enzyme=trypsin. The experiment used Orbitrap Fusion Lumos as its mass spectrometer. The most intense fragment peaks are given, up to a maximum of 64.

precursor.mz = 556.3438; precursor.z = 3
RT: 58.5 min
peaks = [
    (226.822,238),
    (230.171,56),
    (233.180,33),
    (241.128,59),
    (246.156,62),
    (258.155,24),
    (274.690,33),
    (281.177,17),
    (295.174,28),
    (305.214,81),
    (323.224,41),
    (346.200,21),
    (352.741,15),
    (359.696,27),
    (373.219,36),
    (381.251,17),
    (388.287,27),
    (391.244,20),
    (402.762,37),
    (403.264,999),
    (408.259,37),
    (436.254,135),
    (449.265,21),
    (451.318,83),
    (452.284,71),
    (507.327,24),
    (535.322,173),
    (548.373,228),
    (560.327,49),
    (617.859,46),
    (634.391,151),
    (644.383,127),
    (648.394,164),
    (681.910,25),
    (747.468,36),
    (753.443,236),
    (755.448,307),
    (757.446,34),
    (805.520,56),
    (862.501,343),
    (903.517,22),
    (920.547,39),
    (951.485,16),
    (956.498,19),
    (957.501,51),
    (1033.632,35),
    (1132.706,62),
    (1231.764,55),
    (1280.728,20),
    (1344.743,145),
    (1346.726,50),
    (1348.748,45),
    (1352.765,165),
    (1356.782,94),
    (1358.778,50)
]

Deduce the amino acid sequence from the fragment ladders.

The precursor sits at m/z 556.3438 with charge 3+, so the neutral mass is 1666.010 Da.

y ions: C-terminus first, starting mass water plus a proton (19.018):
y1 451.318: +432.300 = K(+304.21)
y2 548.373: +97.055 = P
y4 805.520: +257.147 = perhaps R + T (order unknown)
y5 920.547: +115.027 = D
y6 1033.632: +113.085 = L/I
y7 1132.706: +99.074 = V
y8 1231.764: +99.058 = V
Step from the final y ion to the whole peptide (MH+): 435.25 = M with the terminal +304.21

b series, N-terminal end first, starting from the mass of a proton (1.007):
b1 436.254: +435.247 = M with the terminal +304.21
b2 535.322: +99.068 = V
b3 634.391: +99.069 = V
b4 747.468: +113.077 = L/I
b5 862.501: +115.033 = D

From these steps alone: (+304.21)-MVVLD[257.147 Da]PK(+304.21). Leu and Ile weigh the same, so both are written L.

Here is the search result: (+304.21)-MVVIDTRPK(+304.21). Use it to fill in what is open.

Gap 257.147 -> TR (257.149)
Its calculated mass is 1666.010 Da, and the precursor gives 1666.010.

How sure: very high, 99%
Annotated peaks: y4++ = 403.264, b5 = 862.501, y2 = 548.373, b2 = 535.322, b3 = 634.391, b1 = 436.254, y1 = 451.318, whole tag = 305.214, y7 = 1132.706, y4 = 805.520, y8 = 1231.764, b7++ = 560.327, y5 = 920.547, a1 = 408.259, b4 = 747.468, y6 = 1033.632, y2++ = 274.690, internal-TR = 258.155, a2 = 507.327, y5-NH3 = 903.517, y3++ = 352.741